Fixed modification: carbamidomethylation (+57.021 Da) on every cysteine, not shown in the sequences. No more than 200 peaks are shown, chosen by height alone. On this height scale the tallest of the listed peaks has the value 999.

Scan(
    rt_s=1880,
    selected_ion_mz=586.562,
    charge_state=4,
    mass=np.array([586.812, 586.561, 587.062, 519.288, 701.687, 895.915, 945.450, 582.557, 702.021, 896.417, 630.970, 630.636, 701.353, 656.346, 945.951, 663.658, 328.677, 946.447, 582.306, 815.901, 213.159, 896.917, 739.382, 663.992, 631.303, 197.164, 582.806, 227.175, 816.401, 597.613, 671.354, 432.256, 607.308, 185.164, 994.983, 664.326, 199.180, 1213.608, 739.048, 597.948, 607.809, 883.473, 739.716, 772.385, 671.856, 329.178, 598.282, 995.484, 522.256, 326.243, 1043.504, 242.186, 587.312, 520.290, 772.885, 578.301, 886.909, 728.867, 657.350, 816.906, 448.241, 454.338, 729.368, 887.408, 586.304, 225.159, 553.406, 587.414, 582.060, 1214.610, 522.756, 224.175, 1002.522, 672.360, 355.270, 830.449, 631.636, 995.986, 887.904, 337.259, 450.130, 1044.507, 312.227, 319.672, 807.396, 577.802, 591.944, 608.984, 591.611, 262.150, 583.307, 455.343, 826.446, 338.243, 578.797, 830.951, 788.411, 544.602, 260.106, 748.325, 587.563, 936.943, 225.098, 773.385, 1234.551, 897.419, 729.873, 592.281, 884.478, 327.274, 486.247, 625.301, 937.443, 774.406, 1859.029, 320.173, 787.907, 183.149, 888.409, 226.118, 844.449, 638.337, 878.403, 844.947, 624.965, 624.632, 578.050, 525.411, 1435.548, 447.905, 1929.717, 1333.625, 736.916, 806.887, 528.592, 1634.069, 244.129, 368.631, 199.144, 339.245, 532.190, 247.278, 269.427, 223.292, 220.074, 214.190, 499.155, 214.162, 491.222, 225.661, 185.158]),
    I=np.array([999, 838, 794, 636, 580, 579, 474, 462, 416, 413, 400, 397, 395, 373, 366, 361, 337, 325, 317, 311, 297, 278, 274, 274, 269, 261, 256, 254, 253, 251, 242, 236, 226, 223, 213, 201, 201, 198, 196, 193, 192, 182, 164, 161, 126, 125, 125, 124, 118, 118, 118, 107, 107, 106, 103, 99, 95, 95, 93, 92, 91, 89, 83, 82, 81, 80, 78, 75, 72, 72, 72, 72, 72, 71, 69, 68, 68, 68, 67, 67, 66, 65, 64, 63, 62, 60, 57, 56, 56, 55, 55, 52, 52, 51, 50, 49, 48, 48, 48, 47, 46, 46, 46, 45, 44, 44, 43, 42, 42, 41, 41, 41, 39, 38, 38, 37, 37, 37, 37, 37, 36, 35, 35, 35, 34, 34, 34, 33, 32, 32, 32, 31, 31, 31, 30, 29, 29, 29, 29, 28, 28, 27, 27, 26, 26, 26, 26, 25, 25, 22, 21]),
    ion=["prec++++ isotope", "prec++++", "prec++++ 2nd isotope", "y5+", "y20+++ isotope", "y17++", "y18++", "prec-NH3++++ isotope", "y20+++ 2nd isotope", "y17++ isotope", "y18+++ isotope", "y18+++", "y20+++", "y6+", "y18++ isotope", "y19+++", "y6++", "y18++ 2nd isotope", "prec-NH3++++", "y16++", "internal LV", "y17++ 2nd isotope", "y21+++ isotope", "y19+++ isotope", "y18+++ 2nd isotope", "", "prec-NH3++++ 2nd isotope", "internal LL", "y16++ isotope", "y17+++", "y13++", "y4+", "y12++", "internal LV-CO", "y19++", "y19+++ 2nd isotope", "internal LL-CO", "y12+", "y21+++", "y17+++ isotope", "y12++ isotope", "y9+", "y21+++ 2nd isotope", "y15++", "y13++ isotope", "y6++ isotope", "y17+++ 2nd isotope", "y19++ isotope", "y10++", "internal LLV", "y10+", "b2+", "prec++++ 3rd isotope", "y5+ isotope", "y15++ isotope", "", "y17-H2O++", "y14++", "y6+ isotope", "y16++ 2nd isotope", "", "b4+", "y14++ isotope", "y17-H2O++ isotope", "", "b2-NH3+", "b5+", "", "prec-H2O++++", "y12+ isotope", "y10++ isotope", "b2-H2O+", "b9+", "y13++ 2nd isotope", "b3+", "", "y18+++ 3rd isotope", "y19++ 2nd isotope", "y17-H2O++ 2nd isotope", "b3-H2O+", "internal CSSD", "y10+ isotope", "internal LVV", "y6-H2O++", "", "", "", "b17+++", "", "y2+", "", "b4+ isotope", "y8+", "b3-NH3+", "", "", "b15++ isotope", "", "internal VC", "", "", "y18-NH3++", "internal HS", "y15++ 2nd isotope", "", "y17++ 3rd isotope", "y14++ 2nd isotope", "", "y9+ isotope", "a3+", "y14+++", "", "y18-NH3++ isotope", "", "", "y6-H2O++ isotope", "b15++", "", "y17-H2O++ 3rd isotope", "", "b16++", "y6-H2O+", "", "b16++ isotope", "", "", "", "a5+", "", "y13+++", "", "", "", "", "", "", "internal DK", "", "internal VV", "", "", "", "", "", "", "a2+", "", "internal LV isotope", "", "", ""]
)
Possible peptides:
* KLLVVCSSDKGLCGGIHSGLSR 99%
Modified residues: only the fixed ones
Chemical formula: C98H171N31O31S2
Share of listed intensity explained: 90%
Backbone bonds with an ion: 18 of 21
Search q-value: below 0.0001

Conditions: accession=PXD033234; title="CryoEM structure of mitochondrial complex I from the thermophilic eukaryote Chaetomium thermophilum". This one is from Thermochaetoides thermophila. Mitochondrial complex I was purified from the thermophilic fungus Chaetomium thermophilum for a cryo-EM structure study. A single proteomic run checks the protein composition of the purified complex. Sample details: material: purified mitochondrial complex I. Protein cleavage by trypsin. Run on Orbitrap Fusion Lumos, fragmented with HCD.